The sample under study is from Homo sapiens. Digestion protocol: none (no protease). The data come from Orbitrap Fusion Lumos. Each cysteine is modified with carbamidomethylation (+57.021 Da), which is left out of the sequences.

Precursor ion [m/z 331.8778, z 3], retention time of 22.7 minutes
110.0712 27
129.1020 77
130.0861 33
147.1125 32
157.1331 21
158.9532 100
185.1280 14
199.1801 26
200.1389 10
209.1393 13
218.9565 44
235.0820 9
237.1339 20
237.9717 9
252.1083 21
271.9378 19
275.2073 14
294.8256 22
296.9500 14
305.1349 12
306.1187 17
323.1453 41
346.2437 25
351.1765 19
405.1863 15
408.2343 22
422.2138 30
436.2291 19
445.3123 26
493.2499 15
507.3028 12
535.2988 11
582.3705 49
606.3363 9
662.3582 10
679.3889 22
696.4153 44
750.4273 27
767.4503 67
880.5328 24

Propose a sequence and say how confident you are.
1. ILANHVAKK (99%)

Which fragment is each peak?
147.11 -> y1 +K | 275.21 -> y2 +K | 346.24 -> y3 +A | 445.31 -> y4 +V | 582.37 -> y5 +H | 696.42 -> y6 +N | 767.45 -> y7 +A | 880.53 -> y8 +L | 129.10 -> y1-H2O | 130.09 -> y1-NH3 | 679.39 -> y6-NH3 | 750.43 -> y7-NH3 | 199.18 -> a2 | 157.13 -> LA-CO internal | 185.13 -> LA internal | 200.14 -> AK internal | 209.14 -> HV-CO internal | 237.13 -> HV internal | 252.11 -> NH internal | 323.15 -> ANH internal | 351.18 -> NHV internal | 422.21 -> ANHV internal | 436.23 -> LANH internal | 110.07 -> imm. H

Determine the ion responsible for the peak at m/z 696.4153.
Identity of m/z 696.4153: y6 - the last 6 residues (NHVAKK), charge 1+.

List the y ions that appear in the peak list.
y1, y2, y3, y4, y5, y6, y7 and y8.

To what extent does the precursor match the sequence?
With a calculated m/z of 331.8783, the error comes to -1.5 ppm.